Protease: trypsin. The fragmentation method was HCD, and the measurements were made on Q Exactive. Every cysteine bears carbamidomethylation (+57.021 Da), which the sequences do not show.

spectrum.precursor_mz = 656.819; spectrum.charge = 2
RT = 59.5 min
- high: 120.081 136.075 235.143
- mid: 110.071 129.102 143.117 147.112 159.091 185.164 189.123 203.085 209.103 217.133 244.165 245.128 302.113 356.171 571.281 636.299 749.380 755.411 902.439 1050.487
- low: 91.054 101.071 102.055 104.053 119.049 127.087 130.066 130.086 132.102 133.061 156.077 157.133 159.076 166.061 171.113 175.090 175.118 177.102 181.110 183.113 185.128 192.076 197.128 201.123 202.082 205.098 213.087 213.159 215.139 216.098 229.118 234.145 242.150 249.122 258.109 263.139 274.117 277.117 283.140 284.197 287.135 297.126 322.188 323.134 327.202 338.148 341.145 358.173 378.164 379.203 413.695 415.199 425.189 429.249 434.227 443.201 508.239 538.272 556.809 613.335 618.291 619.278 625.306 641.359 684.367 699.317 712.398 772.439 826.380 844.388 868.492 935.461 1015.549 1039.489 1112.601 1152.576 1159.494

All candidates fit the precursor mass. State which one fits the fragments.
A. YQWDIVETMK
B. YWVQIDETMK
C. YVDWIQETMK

Result: C, YVDWIQETMK.

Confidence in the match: very strong, 99%
Ions assigned: imm(Y) 136.075 | a2 235.143 | y8 1050.487 | imm(W) 159.091 | y1-H2O 129.102 | y1 147.112 | y6 749.380 | y5 636.299 | b2-H2O 245.128 | b2 263.139 | b3 378.164 | y5-NH3 619.278 | imm(E) 102.055 | y7 935.461 | y1-NH3 130.086 | y3 379.203 | y4 508.239 | imm(Q) 101.071 | imm(M) 104.053 | int. DWI 415.199 | y5-H2O 618.291